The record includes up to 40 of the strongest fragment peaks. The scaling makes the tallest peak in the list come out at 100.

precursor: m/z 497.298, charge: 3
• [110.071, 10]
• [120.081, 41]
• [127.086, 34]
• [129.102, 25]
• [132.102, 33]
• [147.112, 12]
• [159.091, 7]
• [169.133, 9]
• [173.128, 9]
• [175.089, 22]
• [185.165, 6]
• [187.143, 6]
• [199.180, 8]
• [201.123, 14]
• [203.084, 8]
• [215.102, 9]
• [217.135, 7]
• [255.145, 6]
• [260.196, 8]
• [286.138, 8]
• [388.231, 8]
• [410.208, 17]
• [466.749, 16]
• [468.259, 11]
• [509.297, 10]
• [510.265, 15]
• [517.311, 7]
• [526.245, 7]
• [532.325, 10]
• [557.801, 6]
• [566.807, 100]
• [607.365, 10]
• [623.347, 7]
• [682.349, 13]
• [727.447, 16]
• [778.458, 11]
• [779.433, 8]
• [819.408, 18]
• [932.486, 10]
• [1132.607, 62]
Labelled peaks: 132.102 y1 +L; 201.123 b2 +LS; 607.365 b5 +LHR; 388.231 b7^2 +PA; 509.297 b9^2 +LE; 1132.607 b10 +D; 566.807 b10^2; 623.347 b11^2 +L; 557.801 b10-H2O^2; 173.128 a2; 110.071 immonium H
Shortlist:
1) LSLHRPALEDLLL: 0.99
Chemical formula: C68H116N18O19; Precursor neutral mass: 1488.872 Da

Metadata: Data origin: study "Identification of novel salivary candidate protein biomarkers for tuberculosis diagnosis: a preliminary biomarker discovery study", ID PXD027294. The biological material was derived from Homo sapiens. Experimental condition: material: saliva. Digested with trypsin. The instrument in this experiment was Q Exactive; ions were fragmented by HCD.